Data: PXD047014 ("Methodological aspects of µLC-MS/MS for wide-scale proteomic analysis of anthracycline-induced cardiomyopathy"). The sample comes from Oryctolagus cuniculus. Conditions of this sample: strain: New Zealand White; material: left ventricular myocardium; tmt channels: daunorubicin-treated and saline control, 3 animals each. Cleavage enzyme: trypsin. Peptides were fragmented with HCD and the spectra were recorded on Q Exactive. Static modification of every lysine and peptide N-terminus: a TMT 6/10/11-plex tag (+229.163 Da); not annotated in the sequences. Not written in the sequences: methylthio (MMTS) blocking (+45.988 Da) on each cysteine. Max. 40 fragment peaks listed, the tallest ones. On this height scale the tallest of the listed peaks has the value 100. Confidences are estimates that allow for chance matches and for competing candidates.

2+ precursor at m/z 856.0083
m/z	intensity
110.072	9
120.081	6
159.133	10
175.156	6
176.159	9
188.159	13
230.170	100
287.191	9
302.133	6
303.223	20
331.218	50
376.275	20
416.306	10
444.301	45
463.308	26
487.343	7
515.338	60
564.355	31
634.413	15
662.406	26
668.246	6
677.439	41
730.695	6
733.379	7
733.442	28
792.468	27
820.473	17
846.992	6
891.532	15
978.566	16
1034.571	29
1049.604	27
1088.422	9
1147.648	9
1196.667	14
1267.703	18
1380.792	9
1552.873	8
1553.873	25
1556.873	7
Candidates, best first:
- TLAFASVDLTSK (99%)
Precursor mass error: +3.0 ppm
Matched intensity: 85%
Cleavages seen: 11 of 11
From protein: Acyl-coenzyme A thioesterase 13 (G1T641)
Location: 367-378
Taxon: Oryctolagus cuniculus
Order not fixed by the main ion series: none
Fragment annotation:
110.072	9	?
120.081	6	imm F
159.133	10	?
175.156	6	?
176.159	9	?
188.159	13	?
230.170	100	cleaved tag
287.191	9	?
302.133	6	internal-SVD
303.223	20	a1+
331.218	50	b1+
376.275	20	y1+
416.306	10	a2+
444.301	45	b2+
463.308	26	y2+
487.343	7	a3+
515.338	60	b3+
564.355	31	y3+
634.413	15	a4+
662.406	26	b4+
668.246	6	?
677.439	41	y4+
730.695	6	?
733.379	7	?
733.442	28	b5+
792.468	27	y5+
820.473	17	b6+
846.992	6	precursor-H2O++
891.532	15	y6+
978.566	16	y7+
1034.571	29	b8+
1049.604	27	y8+
1088.422	9	?
1147.648	9	b9+
1196.667	14	y9+
1267.703	18	y10+
1380.792	9	y11+
1552.873	8	?
1553.873	25	?
1556.873	7	?